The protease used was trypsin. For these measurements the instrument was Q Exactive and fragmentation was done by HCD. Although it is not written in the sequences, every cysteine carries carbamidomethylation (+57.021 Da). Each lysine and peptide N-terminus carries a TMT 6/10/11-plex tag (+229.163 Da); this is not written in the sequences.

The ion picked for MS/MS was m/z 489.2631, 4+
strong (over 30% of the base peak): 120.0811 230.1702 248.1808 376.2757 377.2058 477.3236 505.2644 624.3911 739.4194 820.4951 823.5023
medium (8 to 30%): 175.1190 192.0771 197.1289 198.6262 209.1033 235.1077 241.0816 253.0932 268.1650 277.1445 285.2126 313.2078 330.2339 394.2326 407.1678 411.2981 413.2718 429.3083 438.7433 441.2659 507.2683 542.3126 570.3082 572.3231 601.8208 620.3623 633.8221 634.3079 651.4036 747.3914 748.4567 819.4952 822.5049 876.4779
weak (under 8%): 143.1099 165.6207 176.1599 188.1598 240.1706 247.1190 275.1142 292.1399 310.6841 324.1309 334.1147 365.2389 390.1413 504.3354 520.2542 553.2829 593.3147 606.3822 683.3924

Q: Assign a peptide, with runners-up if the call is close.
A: M(ox)QELLM(ox)AHDFTK
ID confidence: 0.90

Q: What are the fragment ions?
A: 120.0811: imm F; 230.1702: cleaved tag; 324.1309: AHD internal; 376.2757: y1; 377.2058: b1; 438.7433: y5^2+; 441.2659: b2-64; 477.3236: y2; 505.2644: b2; 570.3082: b3-64; 606.3822: y3-18; 624.3911: y3; 634.3079: b3; 683.3924: b4-64; 739.4194: y4; 747.3914: b4; 876.4779: y5

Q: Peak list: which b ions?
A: b1, b2, b3 and b4.

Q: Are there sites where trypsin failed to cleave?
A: No, none.

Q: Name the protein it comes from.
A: EH domain-containing protein 2 (EHD2, Q9NZN4), residues 359 to 370.